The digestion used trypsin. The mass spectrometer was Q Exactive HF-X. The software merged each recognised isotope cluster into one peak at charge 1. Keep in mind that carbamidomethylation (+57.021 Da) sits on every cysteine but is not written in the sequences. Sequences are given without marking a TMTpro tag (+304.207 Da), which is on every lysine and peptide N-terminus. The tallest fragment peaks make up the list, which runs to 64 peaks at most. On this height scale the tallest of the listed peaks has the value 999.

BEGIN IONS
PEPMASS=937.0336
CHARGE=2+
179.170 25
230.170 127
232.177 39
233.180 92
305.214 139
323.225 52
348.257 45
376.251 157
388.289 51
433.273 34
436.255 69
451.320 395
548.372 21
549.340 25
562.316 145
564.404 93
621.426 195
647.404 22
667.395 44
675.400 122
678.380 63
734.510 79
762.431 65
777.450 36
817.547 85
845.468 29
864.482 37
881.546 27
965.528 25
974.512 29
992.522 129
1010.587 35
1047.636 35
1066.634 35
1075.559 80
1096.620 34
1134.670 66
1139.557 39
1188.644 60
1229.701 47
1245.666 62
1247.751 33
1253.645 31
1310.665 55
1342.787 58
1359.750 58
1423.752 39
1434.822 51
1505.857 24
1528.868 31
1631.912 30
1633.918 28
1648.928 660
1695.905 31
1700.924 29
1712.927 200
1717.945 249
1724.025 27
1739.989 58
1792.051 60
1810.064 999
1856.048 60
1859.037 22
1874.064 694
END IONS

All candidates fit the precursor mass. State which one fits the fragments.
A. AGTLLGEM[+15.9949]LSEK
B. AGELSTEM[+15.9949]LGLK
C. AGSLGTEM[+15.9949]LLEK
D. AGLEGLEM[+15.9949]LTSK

Answer: B
The matched b and y ions number 5 for A, 13 for B, 3 for C and 4 for D.

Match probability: 0.99
Matched peaks:
| m/z | ion |
|---|---|
| 305.214 | tag ion |
| 348.257 | a1 |
| 376.251 | b1 |
| 433.273 | b2 |
| 451.320 | y1 |
| 562.316 | b3 |
| 564.404 | y2 |
| 621.426 | y3 |
| 647.404 | a4 |
| 675.400 | b4 |
| 734.510 | y4 |
| 762.431 | b5 |
| 817.547 | y5-CH4SO |
| 845.468 | b6-H2O |
| 881.546 | y5 |
| 974.512 | b7-H2O |
| 992.522 | b7 |
| 1010.587 | y6 |
| 1047.636 | y7-CH4SO |
| 1075.559 | b8-CH4SO |
| 1134.670 | y8-CH4SO |
| 1139.557 | b8 |
| 1188.644 | b9-CH4SO |
| 1245.666 | b10-CH4SO |
| 1247.751 | y9-CH4SO |